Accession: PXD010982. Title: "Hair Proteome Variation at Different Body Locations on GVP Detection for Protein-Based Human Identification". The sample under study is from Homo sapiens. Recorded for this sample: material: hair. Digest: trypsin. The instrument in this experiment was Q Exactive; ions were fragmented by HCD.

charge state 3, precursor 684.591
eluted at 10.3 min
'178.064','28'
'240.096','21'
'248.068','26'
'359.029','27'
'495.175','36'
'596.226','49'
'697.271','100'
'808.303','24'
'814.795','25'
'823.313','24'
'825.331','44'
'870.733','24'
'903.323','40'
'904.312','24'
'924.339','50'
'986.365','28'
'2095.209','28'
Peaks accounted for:
| m/z | ion |
|---|---|
| 495.175 | y3 |
| 596.226 | y4 |
| 697.271 | y5 |
| 808.303 | y6-NH3 |
| 825.331 | y6 |
Proposed peptide: ENC(+57.02)C(+57.02)RPSYC(+57.02)QTTC(+57.02)C(+57.02)R
Match confidence: 0.90
Alternative assignments: none
Modified residues: carbamidomethylation on C3, carbamidomethylation on C4, carbamidomethylation on C9, carbamidomethylation on C13 and carbamidomethylation on C14
Calculated monoisotopic mass: 2050.7536 Da
Bond coverage: 4 of 14
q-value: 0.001
From protein: Keratin-associated protein 4-4 (KRTAP4-4, Q9BYR3)
Organism: Homo sapiens
Order taken from the database: E1-C9, C13-R15